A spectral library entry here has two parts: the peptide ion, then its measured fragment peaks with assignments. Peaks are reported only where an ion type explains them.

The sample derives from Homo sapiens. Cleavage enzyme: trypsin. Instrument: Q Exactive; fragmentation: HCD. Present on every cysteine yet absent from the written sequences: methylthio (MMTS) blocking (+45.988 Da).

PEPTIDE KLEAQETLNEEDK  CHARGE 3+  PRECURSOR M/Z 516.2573
129.102	954	y1-18
130.086	326	y1-17
147.113	465	y1
242.187	156	b2
262.139	683	y2
329.147	89	int EAQ
353.218	126	b3-18
357.178	95	int LNE
371.229	301	b3
373.172	363	y3-18
391.182	300	y3
442.264	311	b4
502.217	127	y4-18
520.227	267	y4
553.300	298	b5-17
570.328	145	b5
617.246	454	y5-17
634.267	999	y5
699.370	285	b6
747.352	641	y6
800.410	109	b7
848.402	100	y7
Estimated confidence: near certain

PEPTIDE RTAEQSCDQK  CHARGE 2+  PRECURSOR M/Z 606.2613
84.045	195	imm(E-18)
84.081	478	imm(K-17)
101.071	242	imm(Q)
102.056	95	imm(E)
129.102	991	y1-18
130.087	544	y1-17
147.113	414	y1
173.092	63	int TA
257.161	432	y2-18
258.144	999	y2-17
275.172	194	y2
329.195	62	b3
352.063	62	int SCD
458.236	329	b4
586.294	266	b5
645.332	75	a6
673.329	117	b6
822.319	70	b7
937.354	850	b8
Estimated confidence: near certain